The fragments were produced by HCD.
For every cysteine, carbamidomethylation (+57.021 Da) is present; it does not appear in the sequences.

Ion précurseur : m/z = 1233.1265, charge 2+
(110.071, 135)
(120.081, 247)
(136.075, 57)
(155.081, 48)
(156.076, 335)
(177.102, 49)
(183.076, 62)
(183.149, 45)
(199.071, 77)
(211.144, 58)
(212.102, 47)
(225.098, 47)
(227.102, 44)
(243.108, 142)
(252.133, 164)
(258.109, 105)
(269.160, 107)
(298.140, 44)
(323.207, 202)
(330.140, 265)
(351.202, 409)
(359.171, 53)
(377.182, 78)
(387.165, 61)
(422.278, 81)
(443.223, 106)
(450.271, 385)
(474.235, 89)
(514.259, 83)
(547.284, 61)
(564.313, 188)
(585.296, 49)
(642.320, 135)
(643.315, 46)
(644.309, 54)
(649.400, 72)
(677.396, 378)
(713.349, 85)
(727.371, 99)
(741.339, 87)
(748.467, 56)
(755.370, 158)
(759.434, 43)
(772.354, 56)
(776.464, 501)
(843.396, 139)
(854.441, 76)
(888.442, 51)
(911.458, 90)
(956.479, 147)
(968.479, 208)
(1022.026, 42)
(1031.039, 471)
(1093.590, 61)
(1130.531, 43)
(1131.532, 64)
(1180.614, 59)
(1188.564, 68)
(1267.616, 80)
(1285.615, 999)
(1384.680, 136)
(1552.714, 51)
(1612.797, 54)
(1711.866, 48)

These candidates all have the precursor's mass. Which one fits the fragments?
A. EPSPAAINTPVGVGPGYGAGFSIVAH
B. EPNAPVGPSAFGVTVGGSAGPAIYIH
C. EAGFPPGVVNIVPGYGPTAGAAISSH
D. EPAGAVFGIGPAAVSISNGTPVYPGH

Result: C, EAGFPPGVVNIVPGYGPTAGAAISSH.

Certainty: 99%
Fragment assignments: {"y14": 1285.615, "y22 2+": 1031.039, "int. PPGV": 351.202, "int. PPGVV": 450.271, "y1": 156.076, "y3": 330.140, "imm. F": 120.081, "b10": 968.479, "int. PPGVVN": 564.313, "int. PPG": 252.133, "b8": 755.370, "y2": 243.108, "y15": 1384.680, "y7": 642.320, "imm. H": 110.071, "y4": 443.223, "b3": 258.109, "a8": 727.371, "y10": 911.458, "y8": 713.349, "y5": 514.259, "y14-H2O": 1267.616, "b9": 854.441, "y13": 1188.564, "y12": 1131.532, "b2-H2O": 183.076, "b4-H2O": 387.165, "imm. Y": 136.075, "y6": 585.296, "int. PG": 155.081, "y2-H2O": 225.098, "y14 2+": 643.315, "y22-H2O 2+": 1022.026}